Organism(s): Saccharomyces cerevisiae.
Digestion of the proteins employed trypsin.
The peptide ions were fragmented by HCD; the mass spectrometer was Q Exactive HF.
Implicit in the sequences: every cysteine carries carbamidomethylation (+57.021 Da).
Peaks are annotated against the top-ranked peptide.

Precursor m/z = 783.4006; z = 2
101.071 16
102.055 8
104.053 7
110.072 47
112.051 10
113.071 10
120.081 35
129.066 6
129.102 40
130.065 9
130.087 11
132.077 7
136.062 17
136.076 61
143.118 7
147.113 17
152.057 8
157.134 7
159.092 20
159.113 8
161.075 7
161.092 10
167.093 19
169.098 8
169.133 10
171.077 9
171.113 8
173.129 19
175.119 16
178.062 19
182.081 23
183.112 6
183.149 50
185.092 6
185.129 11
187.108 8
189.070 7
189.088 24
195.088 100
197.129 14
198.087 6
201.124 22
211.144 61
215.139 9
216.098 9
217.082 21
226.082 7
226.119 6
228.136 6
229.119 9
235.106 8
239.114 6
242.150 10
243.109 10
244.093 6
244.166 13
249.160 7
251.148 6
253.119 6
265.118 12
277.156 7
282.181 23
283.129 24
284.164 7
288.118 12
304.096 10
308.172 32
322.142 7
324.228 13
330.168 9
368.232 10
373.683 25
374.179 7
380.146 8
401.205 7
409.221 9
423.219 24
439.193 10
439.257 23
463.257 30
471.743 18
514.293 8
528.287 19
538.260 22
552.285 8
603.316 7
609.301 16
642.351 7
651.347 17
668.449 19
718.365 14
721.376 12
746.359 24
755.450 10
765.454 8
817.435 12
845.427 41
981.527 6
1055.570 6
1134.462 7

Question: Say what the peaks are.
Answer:
y1 +Y 182.08
y2 +T 283.13
y6 721.38
b2 +GH 195.09
b3 +I 308.17
b4 +T 409.22
b5 +E 538.26
b6 +A 609.30
b7 +H 746.36
b7^2 373.68
b8 +V 845.43
b8^2 423.22
b9^2 +P 471.74
b10 +I 1055.57
b10^2 528.29
y2-H2O 265.12
y3-H2O 380.15
a2 167.09
a7 718.37
a8 817.44
internal PII 324.23
internal IDT 330.17
internal TEAH 439.19
internal PIID 439.26
immonium E 102.06
immonium H 110.07
immonium Y 136.08

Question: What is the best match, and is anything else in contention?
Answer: GHITEAHVPIIDTY, confident